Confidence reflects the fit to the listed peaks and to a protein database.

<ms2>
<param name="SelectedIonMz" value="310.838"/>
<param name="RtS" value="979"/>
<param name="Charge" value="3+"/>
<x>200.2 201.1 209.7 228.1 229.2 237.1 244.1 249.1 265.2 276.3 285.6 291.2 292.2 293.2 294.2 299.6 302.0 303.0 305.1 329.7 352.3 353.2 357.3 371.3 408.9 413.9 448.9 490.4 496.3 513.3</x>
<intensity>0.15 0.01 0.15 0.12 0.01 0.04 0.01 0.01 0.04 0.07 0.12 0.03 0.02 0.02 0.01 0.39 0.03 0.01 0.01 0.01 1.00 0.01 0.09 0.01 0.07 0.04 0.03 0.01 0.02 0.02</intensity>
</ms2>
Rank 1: NIGLDDKR (confidence 0.95)
Mods: none
Cleavages seen: 3 of 7
Precursor neutral mass: 929.492 Da
Residues whose order the peaks leave open: G3-D5, D6-R8
Peak annotations:
209.7: y3++
352.3: y6++
408.9: y7++
228.1: b2
496.3: b5-NH3

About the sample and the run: Experimental condition: run type: fraction series; organism: Methanosaeta and Candidatus Velamenicoccus archaeovorus (enrichment culture); material: cells; medium: methanogenic medium with limonene as carbon source; fraction: gel slice 10. Proteins were subjected to digestion with trypsin. Run on LTQ Orbitrap Velos, fragmented with CID. MS2 resolution: low (0.5 m/z tolerance).